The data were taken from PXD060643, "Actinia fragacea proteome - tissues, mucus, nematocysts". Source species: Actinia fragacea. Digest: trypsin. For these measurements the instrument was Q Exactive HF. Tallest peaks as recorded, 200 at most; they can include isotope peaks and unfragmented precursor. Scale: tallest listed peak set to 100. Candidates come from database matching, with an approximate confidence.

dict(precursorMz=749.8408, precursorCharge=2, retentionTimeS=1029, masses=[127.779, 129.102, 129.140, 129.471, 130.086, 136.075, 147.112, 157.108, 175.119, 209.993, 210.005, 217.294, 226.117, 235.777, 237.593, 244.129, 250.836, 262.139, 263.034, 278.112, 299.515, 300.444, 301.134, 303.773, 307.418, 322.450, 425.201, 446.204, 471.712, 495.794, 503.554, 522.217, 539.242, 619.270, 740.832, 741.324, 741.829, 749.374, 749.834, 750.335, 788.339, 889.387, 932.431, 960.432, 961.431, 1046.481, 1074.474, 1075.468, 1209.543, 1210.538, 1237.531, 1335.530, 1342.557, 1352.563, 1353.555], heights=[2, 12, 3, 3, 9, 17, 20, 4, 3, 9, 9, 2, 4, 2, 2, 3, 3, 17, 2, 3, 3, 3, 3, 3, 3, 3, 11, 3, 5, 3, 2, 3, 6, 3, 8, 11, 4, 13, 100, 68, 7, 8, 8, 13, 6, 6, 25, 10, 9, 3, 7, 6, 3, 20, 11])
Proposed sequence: RPWC(+57.02)STTANYDK
How sure: confident, 99%
Modifications: carbamidomethylation on C4
Mass error: -0.0 ppm
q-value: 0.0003
Source protein: Epididymal sperm-binding protein 1-like (LOC116287957, A0A6P8HCV8)
Position in protein: 162-173
Observed mass: 1497.667 Da
Marked peaks:
- parent^2, 749.834
- parent^2 M+1, 750.335
- b(9), 1074.474
- b(11), 1352.563
- y(1), 147.112
- y(2), 262.139
- immonium Y, 136.075
- b(8), 960.432
- y(1)-H2O, 129.102
- parent-NH3^2, 741.324
- y(3), 425.201
- b(11) M+1, 1353.555
- b(9) M+1, 1075.468
- y(1)-NH3, 130.086
- a(10), 1209.543
- b(7), 889.387
- a(8), 932.431
- parent-H2O^2, 740.832
- b(10), 1237.531
- b(6), 788.339
- y(4), 539.242
- b(11)-NH3, 1335.530
- b(8) M+1, 961.431
- a(9), 1046.481
- b(8)-H2O^2, 471.712
- parent-NH3^2 M+1, 741.829
- y(11), 1342.557
- y(2)-H2O, 244.129
- y(4)-NH3, 522.217
- b(10)^2, 619.270
- a(10) M+1, 1210.538
- internal NY, 278.112